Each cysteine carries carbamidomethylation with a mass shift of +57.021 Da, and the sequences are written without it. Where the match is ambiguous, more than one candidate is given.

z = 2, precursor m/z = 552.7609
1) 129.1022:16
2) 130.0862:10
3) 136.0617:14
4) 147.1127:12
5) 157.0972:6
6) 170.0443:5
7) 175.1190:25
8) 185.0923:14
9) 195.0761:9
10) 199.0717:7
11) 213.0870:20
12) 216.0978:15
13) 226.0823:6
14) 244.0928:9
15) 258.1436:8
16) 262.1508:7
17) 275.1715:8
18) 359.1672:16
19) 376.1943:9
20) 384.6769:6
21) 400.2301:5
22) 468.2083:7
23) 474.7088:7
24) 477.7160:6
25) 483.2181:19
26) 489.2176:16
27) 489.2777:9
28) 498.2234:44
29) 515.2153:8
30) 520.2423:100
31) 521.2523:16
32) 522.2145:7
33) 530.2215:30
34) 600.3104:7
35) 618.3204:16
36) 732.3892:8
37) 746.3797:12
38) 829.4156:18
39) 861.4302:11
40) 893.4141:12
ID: NEESQEIQK
Estimated probability: 99%
Modified residues: none
Elemental formula: C44H73N13O20
Calculated mass: 1103.5095 Da
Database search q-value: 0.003
Protein match: Rho-associated protein kinase 2 (ROCK2, O75116)
Location: 439-447
Neutral mass: 1103.507 Da
Fragment assignments:
y1 147.1127
y2 275.1715
y6 732.3892
y7 861.4302
b2 244.0928
y1-H2O 129.1022
y1-NH3 130.0862
y2-NH3 258.1436
b2-H2O 226.0823
a2 216.0978

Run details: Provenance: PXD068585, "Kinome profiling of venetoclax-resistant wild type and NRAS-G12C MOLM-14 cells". Species: Homo sapiens. Sample conditions: strain: MOLM-14; material: cells; genotype: NRAS G12C; extract: multiplexed kinase inhibitor bead enrichment. The proteins had been digested by trypsin. Instrument used: Q Exactive HF. Fragmentation used: HCD.